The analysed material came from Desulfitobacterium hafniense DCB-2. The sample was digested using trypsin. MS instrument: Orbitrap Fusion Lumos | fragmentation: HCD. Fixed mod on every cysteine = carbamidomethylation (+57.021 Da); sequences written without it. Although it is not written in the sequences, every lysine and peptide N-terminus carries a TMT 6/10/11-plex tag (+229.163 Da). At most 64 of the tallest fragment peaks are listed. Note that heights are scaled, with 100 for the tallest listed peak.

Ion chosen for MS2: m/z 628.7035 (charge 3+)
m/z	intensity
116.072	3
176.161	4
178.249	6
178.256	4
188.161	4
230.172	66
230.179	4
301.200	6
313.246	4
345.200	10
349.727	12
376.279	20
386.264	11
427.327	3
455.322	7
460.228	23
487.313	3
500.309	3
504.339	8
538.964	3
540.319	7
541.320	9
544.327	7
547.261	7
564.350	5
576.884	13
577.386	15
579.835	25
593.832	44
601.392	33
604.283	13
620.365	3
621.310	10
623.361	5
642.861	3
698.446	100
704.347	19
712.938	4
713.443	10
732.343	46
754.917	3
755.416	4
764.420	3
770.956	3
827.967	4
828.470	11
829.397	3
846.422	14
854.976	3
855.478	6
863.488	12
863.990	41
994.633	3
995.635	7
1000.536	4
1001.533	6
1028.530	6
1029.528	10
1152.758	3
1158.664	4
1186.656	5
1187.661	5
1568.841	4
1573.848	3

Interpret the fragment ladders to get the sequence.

The neutral mass calculated from the precursor m/z 628.7035 and charge 3+ is 1883.089 Da.

y ladder from the C-terminus, baseline water + proton = 19.018:
y1 376.279: +357.261 = K(+229.16)
y2 504.339: +128.060 = Q
y3 601.392: +97.053 = P
y4 698.446: +97.054 = P
y6 1152.758: +454.312 = a gap that could be K(+229.16) + P
MH+ - last y ion: 731.34 = an unread stretch

b ions read from the N-terminal end; the starting point is a proton (1.007):
b1 345.200: +344.193 = D with the terminal +229.16
b2 460.228: +115.028 = D
b3 547.261: +87.033 = S
b4 604.283: +57.022 = G
b5 732.343: +128.060 = Q
b6 829.397: +97.054 = P
b7 1186.656: +357.259 = K(+229.16)

We match the spectrum to DDSGQPKPPQK, calculated mass 1883.072 Da.

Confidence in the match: very strong
Peak annotations: tag ion = 230.17 | y3^2+ = 301.20 | b1 = 345.20 | y4^2+ = 349.73 | y1 = 376.28 | int PK-CO = 427.33 | int PK = 455.32 | b2 = 460.23 | y2-NH3 = 487.31 | y2 = 504.34 | b3 = 547.26 | y6^2+ = 576.88 | y6^2+ isotope = 577.39 | b7^2+ = 593.83 | y3 = 601.39 | b4 = 604.28 | y4 = 698.45 | a5 = 704.35 | y9^2+ = 712.94 | b5 = 732.34 | b10^2+ = 754.92 | b10^2+ isotope = 755.42 | b6 = 829.40 | y6 = 1152.76 | a7 = 1158.66 | b7 = 1186.66 | b7 isotope = 1187.66